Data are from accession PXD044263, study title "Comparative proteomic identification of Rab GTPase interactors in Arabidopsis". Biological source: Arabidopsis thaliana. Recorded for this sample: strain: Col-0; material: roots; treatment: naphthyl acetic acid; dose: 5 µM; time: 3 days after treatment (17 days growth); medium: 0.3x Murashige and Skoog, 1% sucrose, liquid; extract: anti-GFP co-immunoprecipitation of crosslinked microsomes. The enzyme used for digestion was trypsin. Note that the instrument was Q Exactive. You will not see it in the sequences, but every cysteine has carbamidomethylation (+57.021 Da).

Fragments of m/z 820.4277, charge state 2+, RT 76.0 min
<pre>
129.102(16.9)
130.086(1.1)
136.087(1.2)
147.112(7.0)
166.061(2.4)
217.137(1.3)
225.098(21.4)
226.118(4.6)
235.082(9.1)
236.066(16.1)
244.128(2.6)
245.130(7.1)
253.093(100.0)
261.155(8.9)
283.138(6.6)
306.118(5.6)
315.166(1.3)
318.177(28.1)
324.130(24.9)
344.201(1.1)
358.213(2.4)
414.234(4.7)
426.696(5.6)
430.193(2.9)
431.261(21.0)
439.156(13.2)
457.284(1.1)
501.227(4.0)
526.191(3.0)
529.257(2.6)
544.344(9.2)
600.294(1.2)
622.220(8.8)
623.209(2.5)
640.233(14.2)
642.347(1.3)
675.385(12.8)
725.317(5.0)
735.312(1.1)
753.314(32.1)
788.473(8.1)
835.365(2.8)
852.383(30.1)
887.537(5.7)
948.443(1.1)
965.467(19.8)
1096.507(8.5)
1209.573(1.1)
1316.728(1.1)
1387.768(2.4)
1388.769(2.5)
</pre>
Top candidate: DHADSNIVIMLIGNK
Conf.: near certain
Molecular formula: C70H118N20O23S
Theoretical neutral mass: 1638.8399 Da
Backbone bonds with an ion: 13 of 14
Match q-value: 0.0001
Labelled peaks: y1-H2O 129.102; y1-NH3 130.086; y1 147.112; IM-CO internal 217.137; a2 225.098; b2-H2O 235.082; y2-NH3 244.128; IM internal 245.130; b2 253.093; y2 261.155; b3-H2O 306.118; SNI internal 315.166; y3 318.177; b3 324.130; VIM internal 344.201; IML internal 358.213; y4-NH3 414.234; b8^2 426.696; DSNI internal 430.193; y4 431.261; b4 439.156; IVIM internal 457.284; b5 526.191; y5 544.344; b6-H2O 622.220; b6-NH3 623.209; b6 640.233; y6 675.385; a7 725.317; b7 753.314; y7 788.473; b8 852.383; y8 887.537; b9-NH3 948.443; b9 965.467; b10 1096.507; y12 1316.728; y13 1387.768; y13+i 1388.769